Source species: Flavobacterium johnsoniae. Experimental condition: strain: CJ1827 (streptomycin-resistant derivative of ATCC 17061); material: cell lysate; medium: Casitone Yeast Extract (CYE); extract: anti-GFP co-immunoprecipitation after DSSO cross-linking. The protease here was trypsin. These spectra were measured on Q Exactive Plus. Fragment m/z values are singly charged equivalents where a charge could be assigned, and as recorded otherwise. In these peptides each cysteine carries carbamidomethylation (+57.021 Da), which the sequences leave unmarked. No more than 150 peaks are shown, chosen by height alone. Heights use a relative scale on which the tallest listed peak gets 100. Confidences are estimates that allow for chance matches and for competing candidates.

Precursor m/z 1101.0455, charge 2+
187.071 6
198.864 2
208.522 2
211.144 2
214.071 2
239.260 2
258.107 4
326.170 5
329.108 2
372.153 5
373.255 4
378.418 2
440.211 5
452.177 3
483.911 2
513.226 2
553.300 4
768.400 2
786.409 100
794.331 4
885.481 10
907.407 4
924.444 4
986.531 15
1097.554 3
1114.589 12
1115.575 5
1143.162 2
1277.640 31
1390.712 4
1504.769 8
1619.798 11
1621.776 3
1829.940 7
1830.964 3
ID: DAANPIDNLYQTVPSNDVVR
Confidence: 0.99
PTMs: none
Chemical formula: C94H149N27O34
Calculated monoisotopic mass: 2200.0760 Da
Cleavages seen: 12 of 19
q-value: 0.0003
Source protein: Amino acid/amide ABC transporter substrate-binding protein, HAAT family (SAMN05444388_105126, A0A1M5NUA1)
Protein positions: 464-483
Species: Flavobacterium johnsoniae
Observed mass: 2200.076 Da
Stretches of unproven order: D1-A2, P5-I6, P14-D17, V18-R20
Peak annotations: 187.071 b2, 211.144 internal PI, 258.107 b3, 326.170 internal PID, 372.153 b4, 373.255 y3, 440.211 internal NPID, 452.177 b5-NH3, 513.226 internal PSNDV, 553.300 internal PIDNL, 768.400 y7-H2O, 786.409 y7, 794.331 b8-NH3, 885.481 y8, 907.407 b9-NH3, 924.444 b9, 986.531 y9, 1097.554 y10-NH3, 1114.589 y10, 1277.640 y11, 1390.712 y12, 1504.769 y13, 1619.798 y14, 1829.940 y16